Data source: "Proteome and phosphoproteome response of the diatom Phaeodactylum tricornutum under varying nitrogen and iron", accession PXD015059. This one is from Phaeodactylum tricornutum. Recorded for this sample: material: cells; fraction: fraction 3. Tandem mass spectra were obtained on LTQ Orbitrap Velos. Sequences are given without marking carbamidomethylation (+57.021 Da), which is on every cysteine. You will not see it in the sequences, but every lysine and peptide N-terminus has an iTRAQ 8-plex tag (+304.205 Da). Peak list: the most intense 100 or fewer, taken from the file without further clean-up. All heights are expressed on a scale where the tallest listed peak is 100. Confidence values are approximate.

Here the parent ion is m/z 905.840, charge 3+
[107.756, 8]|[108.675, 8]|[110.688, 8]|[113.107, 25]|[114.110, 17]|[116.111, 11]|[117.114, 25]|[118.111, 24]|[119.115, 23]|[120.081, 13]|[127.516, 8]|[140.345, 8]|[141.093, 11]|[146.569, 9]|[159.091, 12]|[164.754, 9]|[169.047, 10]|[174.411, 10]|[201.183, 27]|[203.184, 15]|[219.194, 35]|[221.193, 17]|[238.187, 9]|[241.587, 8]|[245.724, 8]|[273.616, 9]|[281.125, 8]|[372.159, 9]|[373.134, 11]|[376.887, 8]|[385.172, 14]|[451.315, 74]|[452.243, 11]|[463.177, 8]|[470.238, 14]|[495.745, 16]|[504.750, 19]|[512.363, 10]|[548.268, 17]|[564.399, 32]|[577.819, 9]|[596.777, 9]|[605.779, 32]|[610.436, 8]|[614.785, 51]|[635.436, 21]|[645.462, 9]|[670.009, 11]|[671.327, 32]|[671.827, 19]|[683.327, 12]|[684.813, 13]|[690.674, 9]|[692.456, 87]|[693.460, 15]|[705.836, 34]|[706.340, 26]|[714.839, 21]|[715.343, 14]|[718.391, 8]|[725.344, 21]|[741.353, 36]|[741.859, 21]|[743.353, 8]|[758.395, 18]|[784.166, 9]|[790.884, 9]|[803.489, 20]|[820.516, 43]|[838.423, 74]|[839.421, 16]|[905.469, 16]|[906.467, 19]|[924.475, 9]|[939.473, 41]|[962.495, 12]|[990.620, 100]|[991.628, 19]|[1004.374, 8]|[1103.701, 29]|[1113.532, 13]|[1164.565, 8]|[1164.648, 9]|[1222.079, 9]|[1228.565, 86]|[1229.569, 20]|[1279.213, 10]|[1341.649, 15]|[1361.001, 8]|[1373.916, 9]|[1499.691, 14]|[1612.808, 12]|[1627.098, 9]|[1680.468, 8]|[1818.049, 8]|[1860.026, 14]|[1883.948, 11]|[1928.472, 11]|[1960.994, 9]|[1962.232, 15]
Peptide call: M(ox)DSALTSSDISALIGLQGALK (confident)
Mods: oxidation on M1
Elemental formula: C103[13C]14H203N29[15N]2O39S
Theoretical neutral mass: 2714.4986 Da
Bond coverage: 15 of 20
Observed mass: 2714.498 Da
Order not shown by the fragments: D2-A4, S11-A12, G15-L16
Annotation: 451.315 y1, 564.399 y2, 635.436 y3, 692.456 y4, 820.516 y5, 990.620 y7, 1103.701 y8, 452.243 b1, 725.344 b4, 838.423 b5, 939.473 b6, 1113.532 b8, 1228.565 b9, 1341.649 b10, 1499.691 b12, 1612.808 b13, 803.489 y5-NH3, 962.495 b7-CH4SO, 1164.565 b9-CH4SO, 113.107 reporter, 114.110 reporter, 116.111 reporter, 117.114 reporter, 118.111 reporter, 119.115 reporter, 693.460 y4 13C, 839.421 b5 13C, 991.628 y7 13C, 1229.569 b9 13C